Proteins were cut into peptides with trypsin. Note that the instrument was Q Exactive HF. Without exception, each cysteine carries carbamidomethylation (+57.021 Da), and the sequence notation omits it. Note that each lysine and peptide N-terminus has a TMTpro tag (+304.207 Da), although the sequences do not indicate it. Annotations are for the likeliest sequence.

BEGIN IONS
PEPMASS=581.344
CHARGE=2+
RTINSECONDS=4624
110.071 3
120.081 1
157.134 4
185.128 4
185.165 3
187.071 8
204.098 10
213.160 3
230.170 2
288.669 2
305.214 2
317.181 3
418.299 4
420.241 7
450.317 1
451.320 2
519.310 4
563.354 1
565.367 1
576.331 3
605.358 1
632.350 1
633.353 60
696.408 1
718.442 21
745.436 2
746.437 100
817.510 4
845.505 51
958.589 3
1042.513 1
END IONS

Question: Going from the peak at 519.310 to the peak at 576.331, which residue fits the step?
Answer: The match is glycine (G): gap 57.021, residue mass 57.021.

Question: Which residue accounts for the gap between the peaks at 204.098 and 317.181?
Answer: Gap 113.083: leucine or isoleucine (L/I), residue mass 113.084.

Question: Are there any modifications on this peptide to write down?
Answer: No reportable modification.

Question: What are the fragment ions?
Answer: 157.134 (internal-LA-CO); 185.128 (internal-LA); 185.165 (internal-IV-CO); 187.071 (y_2-NH3); 204.098 (y_2); 213.160 (internal-IV); 305.214 (intact tag); 317.181 (y_3); 420.241 (b_1); 519.310 (b_2); 576.331 (b_3); 605.358 (a_4); 633.353 (b_4); 718.442 (a_5); 746.437 (b_5); 817.510 (a_6); 845.505 (b_6); 958.589 (b_7)

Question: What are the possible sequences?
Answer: DVGGIVLAN
ID confidence: secure

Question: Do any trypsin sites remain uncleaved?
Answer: No missed cleavages.